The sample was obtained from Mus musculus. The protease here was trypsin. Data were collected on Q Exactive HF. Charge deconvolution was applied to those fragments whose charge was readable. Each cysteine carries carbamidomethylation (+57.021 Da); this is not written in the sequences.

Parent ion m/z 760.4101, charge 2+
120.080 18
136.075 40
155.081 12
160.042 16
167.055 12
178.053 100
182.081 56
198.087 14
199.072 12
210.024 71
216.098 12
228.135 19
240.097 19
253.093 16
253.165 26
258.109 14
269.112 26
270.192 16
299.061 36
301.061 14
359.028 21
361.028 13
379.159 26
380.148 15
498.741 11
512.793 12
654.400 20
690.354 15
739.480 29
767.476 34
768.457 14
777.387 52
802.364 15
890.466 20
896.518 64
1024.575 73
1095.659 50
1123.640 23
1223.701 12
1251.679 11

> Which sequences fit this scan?
IRPISSIEQVQSY (confidence 99%)

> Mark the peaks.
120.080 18 unknown
136.075 40 immonium Y
155.081 12 unknown
160.042 16 unknown
167.055 12 unknown
178.053 100 unknown
182.081 56 y1+
198.087 14 unknown
199.072 12 unknown
210.024 71 unknown
216.098 12 unknown
228.135 19 unknown
240.097 19 unknown
253.093 16 unknown
253.165 26 b2-NH3+
258.109 14 unknown
269.112 26 y2+
270.192 16 b2+
299.061 36 unknown
301.061 14 unknown
359.028 21 unknown
361.028 13 unknown
379.159 26 y3-H2O+
380.148 15 y3-NH3+
498.741 11 unknown
512.793 12 b9++
654.400 20 b6+
690.354 15 unknown
739.480 29 a7+
767.476 34 b7+
768.457 14 unknown
777.387 52 unknown
802.364 15 unknown
890.466 20 unknown
896.518 64 b8+
1024.575 73 b9+
1095.659 50 unknown
1123.640 23 b10+
1223.701 12 unknown
1251.679 11 unknown

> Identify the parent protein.
Sperm acrosome-associated protein 9 (Spaca9, Q7TPM5), residues 40 to 52.